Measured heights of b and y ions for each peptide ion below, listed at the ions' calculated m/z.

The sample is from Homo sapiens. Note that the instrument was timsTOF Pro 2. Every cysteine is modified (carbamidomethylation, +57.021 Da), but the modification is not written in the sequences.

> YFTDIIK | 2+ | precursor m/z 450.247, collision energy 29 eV
260.197	69	y2
488.308	71	y4
527.214	62	b4
589.356	93	y5
736.424	100	y6

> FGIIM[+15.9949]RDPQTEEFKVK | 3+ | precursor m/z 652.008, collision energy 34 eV
318.181	71	b3
374.276	33	y3
425.218	72	b7^2
440.742	58	y7^2
521.345	61	y4
553.298	80	y9^2
588.298	44	b10^2
650.387	27	y5
652.819	36	b11^2
688.862	46	y11^2
717.340	44	b12^2
734.402	22	b6
762.380	55	y12^2
779.430	54	y6
790.874	23	b13^2
818.922	100	y13^2
849.429	29	b7
854.922	40	b14^2
875.464	64	y14^2
880.477	47	y7
903.975	30	y15^2
904.456	52	b15^2
946.482	55	b8
1105.589	6	y9
1175.588	47	b10
1304.630	25	b11

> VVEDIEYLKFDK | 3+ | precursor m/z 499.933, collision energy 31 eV
262.140	88	y2
409.208	53	y3
528.292	47	y8^2
537.303	79	y4
585.806	70	y9^2
650.327	100	y10^2
650.387	79	y5
813.451	65	y6
942.493	56	y7
1055.577	59	y8
1170.604	45	y9

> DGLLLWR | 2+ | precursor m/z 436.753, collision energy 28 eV
286.140	26	b3
361.198	58	y2
474.282	100	y3
587.366	58	y4
700.450	67	y5
757.472	34	y6

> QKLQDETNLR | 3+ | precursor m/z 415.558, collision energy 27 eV
288.203	47	y2
370.245	53	b3
402.246	49	y3
503.294	100	y4
613.330	51	b5
632.336	46	y5
747.363	26	y6
875.422	59	y7
988.506	33	y8

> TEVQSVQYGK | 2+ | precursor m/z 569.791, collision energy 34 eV
367.198	78	y3
458.225	88	b4
495.256	43	y4
594.325	100	y5
681.357	58	y6
809.415	21	y7
908.484	71	y8

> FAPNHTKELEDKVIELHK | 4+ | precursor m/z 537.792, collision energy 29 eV
284.172	48	y2
433.777	62	y7^2
526.298	67	y4
567.267	64	b5
639.382	38	y5
738.451	92	y6
791.446	100	y13^2
859.975	88	y14^2

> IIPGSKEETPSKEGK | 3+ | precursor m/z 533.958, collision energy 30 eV
204.134	39	y2
373.706	60	y7^2
461.272	44	y4
548.304	22	y5
610.312	49	y11^2
638.823	36	y12^2
645.357	17	y6
687.349	100	y13^2
746.404	33	y7
1004.490	21	y9
1276.638	31	y12

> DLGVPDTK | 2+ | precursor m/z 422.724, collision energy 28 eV
229.118	72	b2
248.160	66	y2
286.140	60	b3
363.187	58	y3
385.208	94	b4
460.240	100	y4
559.309	59	y5
616.330	94	y6
698.336	65	b7
729.414	46	y7